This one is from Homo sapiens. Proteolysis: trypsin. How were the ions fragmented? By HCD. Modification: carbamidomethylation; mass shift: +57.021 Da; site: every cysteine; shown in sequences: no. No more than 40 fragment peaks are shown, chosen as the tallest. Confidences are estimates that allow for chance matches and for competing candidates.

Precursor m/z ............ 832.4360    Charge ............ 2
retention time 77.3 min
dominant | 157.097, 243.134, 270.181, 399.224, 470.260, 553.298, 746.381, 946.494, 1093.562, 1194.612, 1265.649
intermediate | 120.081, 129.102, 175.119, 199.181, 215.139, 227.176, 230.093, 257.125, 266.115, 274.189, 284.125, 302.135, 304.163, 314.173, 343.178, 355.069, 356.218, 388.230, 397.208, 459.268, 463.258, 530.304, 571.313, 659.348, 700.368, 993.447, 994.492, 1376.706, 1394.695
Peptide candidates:
#1 (+43.01)-LLEATFLSSEAANVR, 0.99
Elemental formula: C72H118N20O25
Calculated mass: 1662.8577 Da
Precursor mass error: -0.2 ppm
Intensity explained: 86%
Backbone bonds with an ion: 13 of 14
Protein's organism: Homo sapiens
Fragment matches:
m/z 175.12: y_1
m/z 274.19: y_2
m/z 388.23: y_3
m/z 459.27: y_4
m/z 530.30: y_5
m/z 659.35: y_6
m/z 746.38: y_7
m/z 946.49: y_9
m/z 1093.56: y_10
m/z 1194.61: y_11
m/z 1265.65: y_12
m/z 1394.70: y_13
m/z 157.10: b_1
m/z 270.18: b_2
m/z 399.22: b_3
m/z 470.26: b_4
m/z 571.31: b_5
m/z 553.30: b_5-H2O
m/z 700.37: b_6-H2O
m/z 129.10: a_1
m/z 215.14: internal LE-CO
m/z 243.13: internal LE
m/z 257.13: internal AAN
m/z 284.13: internal EAT-H2O
m/z 302.14: internal EAT
m/z 314.17: internal LEA
m/z 120.08: imm. F